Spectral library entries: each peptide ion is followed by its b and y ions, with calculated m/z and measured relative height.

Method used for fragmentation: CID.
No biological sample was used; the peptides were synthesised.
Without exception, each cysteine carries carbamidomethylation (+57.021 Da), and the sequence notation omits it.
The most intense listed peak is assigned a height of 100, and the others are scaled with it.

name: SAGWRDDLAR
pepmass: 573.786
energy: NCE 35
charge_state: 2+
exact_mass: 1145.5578
mz_array: [175.119,216.098,246.156,337.156,359.240,373.201,394.670,402.177,451.212,466.241,474.267,486.730,494.752,530.270,558.278,589.294,673.305,745.395,788.332,901.416,931.474,972.453,1059.533]
intensity_array: [12,3,4,1,80,1,1,2,1,2,34,9,7,5,13,13,30,1,100,10,1,32,1]
ann: ["y1","b3","y2","b6++","y3","y6++","b7++","b4","b8++","y7++","y4","b9++","y8++","y9++","b5","y5","b6","y6","b7","b8","y7","b9","y9"]

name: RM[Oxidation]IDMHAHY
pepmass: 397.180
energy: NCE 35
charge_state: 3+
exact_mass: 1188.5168
mz_array: [182.081,195.592,209.118,264.122,266.631,304.144,319.140,329.642,332.151,387.155,390.177,400.681,417.228,436.199,517.215,527.236,532.255,658.277,663.295,773.304,800.354,871.391,886.388]
intensity_array: [15,1,3,8,1,1,3,100,1,3,11,1,1,2,1,9,47,1,3,1,1,3,1]
ann: ["y1","y3++","b3++","y4++","b4++","b2","y2","y5++","b5++","y6++","y3","b6++","b3","b7++","y8++","y4","b4","y5","b5","y6","b6","b7","y7"]

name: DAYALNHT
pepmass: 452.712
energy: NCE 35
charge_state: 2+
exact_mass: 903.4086
mz_array: [187.071,242.629,257.124,278.148,350.135,359.680,371.167,393.182,395.198,421.172,484.251,534.256,555.289,648.299,718.352,785.358,789.389]
intensity_array: [24,1,4,1,50,71,36,8,2,44,67,22,100,2,69,9,1]
ann: ["b2","y4++","y2","y5++","b3","y6++","y3","b7++","y7++","b4","y4","b5","y5","b6","y6","b7","y7"]

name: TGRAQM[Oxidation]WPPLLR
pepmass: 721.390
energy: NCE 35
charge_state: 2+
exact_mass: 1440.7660
mz_array: [288.203,315.178,331.158,386.215,391.240,401.287,424.198,472.724,498.340,514.273,521.250,528.787,564.305,577.792,595.393,634.334,642.356,661.309,670.866,781.472,847.388,928.507,944.441,1041.493,1056.566,1127.603,1154.578,1267.662,1340.726]
intensity_array: [14,21,1,4,1,3,6,6,16,10,5,6,13,15,100,17,10,20,8,34,50,12,8,2,12,16,20,40,1]
ann: ["y2","b3","b6++","b4","y6++","y3","b7++","b8++","y4","b5","b9++","y8++","y9++","b10++","y5","b11++","y10++","b6","y11++","y6","b7","y7","b8","b9","y8","y9","b10","b11","y11"]

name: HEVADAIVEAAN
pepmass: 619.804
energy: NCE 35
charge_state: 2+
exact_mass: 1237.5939
mz_array: [204.098,267.109,275.135,312.143,366.177,368.685,404.178,418.219,437.214,482.740,503.246,518.259,552.241,553.777,623.278,687.367,736.362,802.394,835.431,873.431,964.473,972.500,1035.510,1106.548]
intensity_array: [2,1,2,1,1,1,6,2,1,10,11,62,1,100,1,1,16,1,15,1,8,1,8,8]
ann: ["y2","b2","y3","b6++","b3","b7++","y4","b8++","b4","b9++","y5","b10++","b5","b11++","b6","y7","b7","y8","b8","y9","b9","y10","b10","b11"]

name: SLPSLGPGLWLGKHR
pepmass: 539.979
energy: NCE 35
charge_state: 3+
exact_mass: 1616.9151
mz_array: [175.119,201.123,249.151,298.176,305.693,312.178,385.208,440.273,455.275,497.294,498.292,532.312,555.314,560.822,617.364,652.366,660.880,709.388,709.407,722.409,796.458,822.472,909.542,966.563,1008.551,1063.616,1233.721,1306.752]
intensity_array: [1,6,1,1,1,1,1,1,5,8,5,2,2,10,2,1,5,100,100,1,1,1,3,1,1,1,1,1]
ann: ["y1","b2","y4++","b3","y5++","y2","b4","y3","y7++","y4","b5","y9++","b6","y10++","y11++","b7","y12++","b8","y13++","b14++","y6","b9","y7","y8","b10","y9","y11","b13"]

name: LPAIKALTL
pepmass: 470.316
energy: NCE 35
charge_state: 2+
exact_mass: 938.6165
mz_array: [132.102,211.144,233.150,273.186,282.181,297.702,329.729,346.234,354.244,365.247,404.768,413.773,417.271,523.360,545.366,594.397,658.450,707.481,729.487,808.529,826.540]
intensity_array: [1,5,3,1,3,1,1,1,1,1,10,100,1,1,5,1,5,4,17,3,4]
ann: ["y1","b2","y2","y5++","b3","b6++","y6++","y3","b7++","y7++","b8++","y8++","y4","b5","y5","b6","y6","b7","y7","b8","y8"]

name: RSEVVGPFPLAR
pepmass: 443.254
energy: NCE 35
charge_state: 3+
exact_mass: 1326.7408
mz_array: [175.119,180.124,187.095,228.650,236.629,244.140,246.156,286.164,302.184,314.674,350.711,359.240,363.201,373.183,379.221,428.756,436.735,456.293,472.251,485.261,541.803,542.811,571.320,577.322,586.327,603.361,628.341,700.414,725.394,757.436,856.504,872.462,955.572]
intensity_array: [1,1,6,12,1,1,2,8,5,11,64,3,12,2,100,6,1,48,18,2,1,1,51,1,1,6,34,14,1,9,1,5,1]
ann: ["y1","y3++","b3++","y4++","b4++","b2","y2","b5++","y5++","b6++","y6++","y3","b7++","b3","y7++","y8++","b8++","y4","b4","b9++","b10++","y10++","b5","b11++","y11++","y5","b6","y6","b7","y7","y8","b8","y9"]

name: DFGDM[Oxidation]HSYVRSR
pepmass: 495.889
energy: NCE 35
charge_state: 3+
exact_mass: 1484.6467
mz_array: [175.119,209.630,259.164,262.151,263.103,320.124,340.696,360.126,384.212,418.252,435.151,452.741,485.174,517.320,526.259,534.708,582.186,583.772,612.283,612.759,656.275,680.384,685.817,719.245,767.416,806.277,904.475,969.341,1068.409]
intensity_array: [3,1,1,1,5,1,1,1,3,1,1,5,1,1,8,1,1,5,100,100,1,1,1,1,1,1,1,1,1]
ann: ["y1","y3++","y4++","y2","b2","b3","y5++","b6++","y6++","y3","b4","y7++","b8++","y4","y8++","b9++","b5","y9++","y10++","b10++","b11++","y5","y11++","b6","y6","b7","y7","b8","b9"]

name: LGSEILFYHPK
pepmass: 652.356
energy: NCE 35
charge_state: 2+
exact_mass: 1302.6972
mz_array: [244.166,258.145,346.182,381.224,387.187,402.724,459.266,500.271,523.787,544.288,567.303,579.303,595.814,613.356,691.356,760.424,804.440,917.524,923.487,1046.567,1060.546,1133.599,1157.599,1190.620]
intensity_array: [20,3,1,18,15,1,1,19,2,36,25,1,26,15,91,8,100,30,9,5,43,4,1,2]
ann: ["y2","b3","y5++","y3","b4","y6++","y7++","b5","y8++","y4","y9++","b10++","y10++","b6","y5","b7","y6","y7","b8","y8","b9","y9","b10","y10"]

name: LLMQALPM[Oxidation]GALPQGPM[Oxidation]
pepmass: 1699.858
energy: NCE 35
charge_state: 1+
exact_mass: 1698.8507
mz_array: [486.274,545.239,557.312,658.323,670.396,729.360,767.448,786.381,914.484,933.417,971.505,1030.470,1042.542,1143.554,1155.626,1214.591,1252.679,1342.649,1380.738,1437.759,1473.690,1534.812]
intensity_array: [3,33,2,11,7,2,1,6,3,1,7,95,21,8,100,4,1,2,11,11,1,2]
ann: ["b4","y5","b5","y6","b6","y7","b7","y8","b8","y9","b9","y10","b10","y11","b11","y12","b12","y13","b13","b14","y14","b15"]

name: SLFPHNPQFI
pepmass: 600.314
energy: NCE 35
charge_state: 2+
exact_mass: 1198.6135
mz_array: [201.123,279.170,348.192,378.195,397.203,407.229,426.722,445.245,461.233,500.256,504.282,534.767,582.303,618.325,696.346,755.383,793.399,852.436,921.458,999.505,1068.526,1112.589]
intensity_array: [6,14,8,1,2,1,2,2,5,49,16,100,72,8,14,4,1,28,25,11,6,1]
ann: ["b2","y2","b3","y6++","b7++","y3","y7++","b4","b8++","y8++","y4","b9++","b5","y5","b6","y6","b7","y7","b8","y8","b9","y9"]